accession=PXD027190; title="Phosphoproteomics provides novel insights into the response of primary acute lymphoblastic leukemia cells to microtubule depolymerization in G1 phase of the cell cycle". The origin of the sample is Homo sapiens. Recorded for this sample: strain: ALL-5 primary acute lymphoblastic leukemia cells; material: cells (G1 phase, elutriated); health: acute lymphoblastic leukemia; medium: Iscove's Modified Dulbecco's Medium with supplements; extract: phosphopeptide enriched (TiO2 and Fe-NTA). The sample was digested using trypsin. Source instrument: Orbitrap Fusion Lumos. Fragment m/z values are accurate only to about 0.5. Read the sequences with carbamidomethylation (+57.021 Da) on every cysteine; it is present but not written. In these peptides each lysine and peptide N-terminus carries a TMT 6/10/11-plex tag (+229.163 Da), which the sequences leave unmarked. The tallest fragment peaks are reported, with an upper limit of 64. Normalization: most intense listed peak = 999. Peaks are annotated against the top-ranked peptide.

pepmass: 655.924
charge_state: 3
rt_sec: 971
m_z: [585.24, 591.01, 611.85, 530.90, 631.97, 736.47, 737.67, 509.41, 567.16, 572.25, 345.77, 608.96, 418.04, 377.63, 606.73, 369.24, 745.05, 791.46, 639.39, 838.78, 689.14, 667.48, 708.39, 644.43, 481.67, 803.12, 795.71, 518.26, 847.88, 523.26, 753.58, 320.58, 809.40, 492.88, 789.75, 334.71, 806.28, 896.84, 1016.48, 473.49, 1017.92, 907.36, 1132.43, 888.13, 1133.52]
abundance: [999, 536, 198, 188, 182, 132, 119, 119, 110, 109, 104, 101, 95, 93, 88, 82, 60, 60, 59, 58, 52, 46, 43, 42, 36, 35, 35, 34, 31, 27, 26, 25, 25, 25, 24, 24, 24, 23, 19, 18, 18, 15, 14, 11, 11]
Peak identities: y5 639.39, y6 806.28, y7 907.36, y9 1132.43, y9++ 567.16, b4 667.48, b5++ 418.04, b11++ 795.71, b12++ 838.78, y6-H3PO4 708.39, y7-H3PO4 809.40, y8-H2O++ 509.41, b5-H3PO4 736.47, b7-H3PO4++ 481.67, b10-H3PO4++ 689.14, b12-H3PO4++ 789.75, y9 iso1 1133.52
Interpretation: DQGHS[Phospho]PQTS[Phospho]FDSDR (confidence 80%); alternatively DQGHS[Phospho]PQTSFDS[Phospho]DR (confidence 15%)
The fragments leave the site open.
Source protein: FERM domain-containing protein 4B (FRMD4B, Q9Y2L6); Location: 911-924; Protein's organism: Homo sapiens; Precursor neutral mass: 1964.750 Da